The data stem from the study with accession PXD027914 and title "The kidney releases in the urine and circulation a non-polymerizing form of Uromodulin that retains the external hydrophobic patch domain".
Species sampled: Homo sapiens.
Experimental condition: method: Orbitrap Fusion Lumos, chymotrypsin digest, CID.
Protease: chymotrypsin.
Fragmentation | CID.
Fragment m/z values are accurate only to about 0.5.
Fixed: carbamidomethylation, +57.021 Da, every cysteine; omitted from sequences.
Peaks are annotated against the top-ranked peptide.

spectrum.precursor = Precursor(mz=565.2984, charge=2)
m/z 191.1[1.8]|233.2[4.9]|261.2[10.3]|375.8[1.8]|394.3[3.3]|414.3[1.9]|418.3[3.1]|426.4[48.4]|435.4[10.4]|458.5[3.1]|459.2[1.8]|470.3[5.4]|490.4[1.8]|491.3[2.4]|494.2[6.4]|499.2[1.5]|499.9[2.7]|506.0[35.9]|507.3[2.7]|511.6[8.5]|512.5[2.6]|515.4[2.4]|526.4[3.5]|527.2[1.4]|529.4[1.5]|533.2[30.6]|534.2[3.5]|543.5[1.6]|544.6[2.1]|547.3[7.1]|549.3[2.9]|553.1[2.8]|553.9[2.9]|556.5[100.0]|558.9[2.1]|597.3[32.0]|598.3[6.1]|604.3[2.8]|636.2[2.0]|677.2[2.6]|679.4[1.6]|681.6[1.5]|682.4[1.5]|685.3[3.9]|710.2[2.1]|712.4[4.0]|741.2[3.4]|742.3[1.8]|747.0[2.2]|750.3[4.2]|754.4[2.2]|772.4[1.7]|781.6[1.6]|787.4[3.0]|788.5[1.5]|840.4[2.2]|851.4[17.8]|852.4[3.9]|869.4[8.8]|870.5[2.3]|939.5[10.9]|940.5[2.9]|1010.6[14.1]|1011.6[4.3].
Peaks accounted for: 191.1 = y2 +AT, 418.3 = y4 +QV, 533.2 = y5 +D, 604.3 = y6 +A, 869.4 = y9 +PPA, 261.2 = b2 +IF, 526.4 = b5 +PPA, 597.3 = b6 +A, 712.4 = b7 +D, 840.4 = b8 +Q, 939.5 = b9 +V, 1010.6 = b10 +A, 754.4 = y8-18, 851.4 = y9-18, 233.2 = a2, 556.5 = precursor-18^2, 527.2 = b5 isotope, 534.2 = y5 isotope, 598.3 = b6 isotope, 870.5 = y9 isotope, 940.5 = b9 isotope, 1011.6 = b10 isotope
Shortlist: {"IFPPAADQVAT": "99%"}
Modifications: none | Precursor mass error: +0.6 ppm | Intensity explained: 57% | Bond coverage: 7 of 10 | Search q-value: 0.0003